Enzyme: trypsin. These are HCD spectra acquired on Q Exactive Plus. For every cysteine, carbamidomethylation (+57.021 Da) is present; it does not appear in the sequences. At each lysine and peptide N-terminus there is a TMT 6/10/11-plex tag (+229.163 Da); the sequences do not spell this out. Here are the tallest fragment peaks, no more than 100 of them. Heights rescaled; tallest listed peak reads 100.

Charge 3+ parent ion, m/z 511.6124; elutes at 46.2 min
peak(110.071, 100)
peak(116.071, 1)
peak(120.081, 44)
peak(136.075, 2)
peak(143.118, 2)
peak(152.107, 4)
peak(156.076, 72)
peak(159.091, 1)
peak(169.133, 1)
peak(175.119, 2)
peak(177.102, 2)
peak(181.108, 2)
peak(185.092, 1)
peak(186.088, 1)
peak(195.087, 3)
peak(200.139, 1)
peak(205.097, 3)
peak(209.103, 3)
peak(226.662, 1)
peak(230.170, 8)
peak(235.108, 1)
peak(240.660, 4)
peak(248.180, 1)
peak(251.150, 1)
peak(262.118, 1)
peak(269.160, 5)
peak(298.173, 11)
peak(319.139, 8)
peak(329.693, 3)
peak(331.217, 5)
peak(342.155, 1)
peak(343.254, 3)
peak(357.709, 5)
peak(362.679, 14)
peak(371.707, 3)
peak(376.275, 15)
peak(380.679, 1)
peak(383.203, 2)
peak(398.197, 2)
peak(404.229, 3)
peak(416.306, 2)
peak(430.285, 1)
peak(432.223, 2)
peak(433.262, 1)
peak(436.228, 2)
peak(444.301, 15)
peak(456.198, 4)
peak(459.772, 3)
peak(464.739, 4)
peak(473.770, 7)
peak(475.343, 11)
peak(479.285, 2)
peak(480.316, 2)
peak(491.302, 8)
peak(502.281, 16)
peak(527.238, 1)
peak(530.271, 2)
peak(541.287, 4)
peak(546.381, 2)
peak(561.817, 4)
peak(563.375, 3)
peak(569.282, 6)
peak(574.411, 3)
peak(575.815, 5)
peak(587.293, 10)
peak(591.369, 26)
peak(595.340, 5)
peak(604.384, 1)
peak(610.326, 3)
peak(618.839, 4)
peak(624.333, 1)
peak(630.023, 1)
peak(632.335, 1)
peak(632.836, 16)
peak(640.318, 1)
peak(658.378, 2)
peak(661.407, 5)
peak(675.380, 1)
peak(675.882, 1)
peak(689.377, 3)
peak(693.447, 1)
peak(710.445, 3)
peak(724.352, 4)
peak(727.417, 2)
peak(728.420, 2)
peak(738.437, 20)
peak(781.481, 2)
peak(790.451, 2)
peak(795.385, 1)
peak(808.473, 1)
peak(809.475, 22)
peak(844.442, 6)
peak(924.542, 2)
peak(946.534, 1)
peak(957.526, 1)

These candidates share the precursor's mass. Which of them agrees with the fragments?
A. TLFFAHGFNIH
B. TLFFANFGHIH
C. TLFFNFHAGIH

Answer: A
Matching b and y ions: 20 for A, 13 for B and 10 for C.

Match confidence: secure, 99%
Fragment annotation:
110.07,imm. H
120.08,imm. F
156.08,y1
177.10,internal-GF-CO
181.11,internal-AH-CO
195.09,internal-HG
205.10,internal-GF
209.10,internal-AH
230.17,whole tag
251.15,y2-H2O
262.12,internal-FN
269.16,y2
319.14,internal-GFN
331.22,b1
342.16,internal-HGF
362.68,y6++
383.20,y3
398.20,y7++
416.31,a2
432.22,internal-GFNI
444.30,b2
456.20,internal-HGFN
473.77,b6++
502.28,b7++
530.27,y4
563.38,a3
575.82,b8++
587.29,y5
591.37,b3
632.84,b9++
689.38,b10++
710.45,a4
724.35,y6
738.44,b4
781.48,a5
795.39,y7
809.48,b5
946.53,b6